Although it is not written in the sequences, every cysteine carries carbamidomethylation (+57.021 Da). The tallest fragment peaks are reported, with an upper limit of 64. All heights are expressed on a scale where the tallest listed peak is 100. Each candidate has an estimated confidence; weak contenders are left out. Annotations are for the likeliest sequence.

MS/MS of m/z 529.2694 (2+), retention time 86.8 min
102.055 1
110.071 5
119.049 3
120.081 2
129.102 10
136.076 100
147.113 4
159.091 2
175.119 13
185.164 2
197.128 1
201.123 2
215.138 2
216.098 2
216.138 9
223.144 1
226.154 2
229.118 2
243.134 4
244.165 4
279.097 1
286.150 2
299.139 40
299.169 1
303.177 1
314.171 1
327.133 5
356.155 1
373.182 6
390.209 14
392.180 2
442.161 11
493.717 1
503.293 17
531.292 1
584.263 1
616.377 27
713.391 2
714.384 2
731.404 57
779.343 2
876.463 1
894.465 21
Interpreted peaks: y1 (175.119), y2 (303.177), y3 (390.209), y4 (503.293), y5 (616.377), y6 (731.404), y7 (894.465), b2 (327.133), b3 (442.161), y2-NH3 (286.150), y3-NH3 (373.182), y6-H2O (713.391), y7-H2O (876.463), a2 (299.139), int(LS) (201.123), int(SQ) (216.098), int(DL) (229.118), int(YD) (279.097), int(YDL) (392.180), Y immonium (136.076)
Putative peptide: YYDLLSQR [99%]
Formula: C48H72N12O15
Calculated monoisotopic mass: 1056.5240 Da
Mass error: +0.2 ppm
Intensity explained: 84%
Bonds covered: 7 of 7
Residues whose order the peaks leave open: none

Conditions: Experimental condition: organism: microbial mat metagenome (Epsilon- and Gammaproteobacteria); material: filamentous microbial biofilm; setting: shallow-water marine gas vent, about 3 m depth; extract: total protein, Laemmli buffer and urea, in-gel trypsin digest; method: label-free nanoLC-MS/MS, C18, Q Exactive HF, data-dependent acquisition. Proteins were subjected to digestion with trypsin.